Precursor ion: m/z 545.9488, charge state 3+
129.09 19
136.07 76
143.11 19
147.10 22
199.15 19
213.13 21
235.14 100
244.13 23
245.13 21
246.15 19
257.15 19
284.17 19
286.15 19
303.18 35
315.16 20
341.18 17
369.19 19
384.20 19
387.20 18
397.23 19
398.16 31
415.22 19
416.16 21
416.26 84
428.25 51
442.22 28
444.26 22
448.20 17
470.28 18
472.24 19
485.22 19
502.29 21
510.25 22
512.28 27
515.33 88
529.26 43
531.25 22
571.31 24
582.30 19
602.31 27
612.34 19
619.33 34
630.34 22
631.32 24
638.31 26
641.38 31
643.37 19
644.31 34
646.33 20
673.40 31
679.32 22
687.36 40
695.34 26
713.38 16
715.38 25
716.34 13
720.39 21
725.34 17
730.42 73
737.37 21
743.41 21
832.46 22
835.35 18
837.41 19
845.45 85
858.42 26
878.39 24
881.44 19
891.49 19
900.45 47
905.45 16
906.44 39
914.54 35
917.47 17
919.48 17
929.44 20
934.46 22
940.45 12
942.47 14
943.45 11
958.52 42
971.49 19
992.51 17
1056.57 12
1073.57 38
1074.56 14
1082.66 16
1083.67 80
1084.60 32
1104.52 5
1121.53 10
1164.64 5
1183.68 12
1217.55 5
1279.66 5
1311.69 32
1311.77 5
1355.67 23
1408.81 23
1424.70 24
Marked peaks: a2 (235.14) | y4 (515.33) | y7 (845.45) | y3 (416.26) | immonium Y (136.07) | y6 (730.42) | int(SQVL) (428.25) | y8 (958.52) | y12^2 (687.36) | b8 (906.44) | y9 (1073.57) | y2 (303.18) | y12-H2O (1355.67) | b2-H2O (245.13) | int(SQV) (315.16) | int(DKDI) (472.24) | y2-NH3 (286.15) | b7-H2O^2 (387.20) | b10 (1121.53)
Peptide matches:
  YVGDKDIDSQVLQR (confidence 0.99)
Modified residues: none
Elemental formula: C70H114N20O25
Matched intensity: 34%
Backbone bonds with an ion: 8 of 13
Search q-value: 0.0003
Neutral mass: 1634.825 Da
Order not fixed by the main ion series: Y1-V2, G3-K5, S9-Q10, Q13-R14

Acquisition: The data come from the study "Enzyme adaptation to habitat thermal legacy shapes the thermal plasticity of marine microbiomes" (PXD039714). Experimental condition: organism: marine sediment microbial community; material: marine sediment proteome. The sample was digested using trypsin. These spectra were measured on TripleTOF 5600.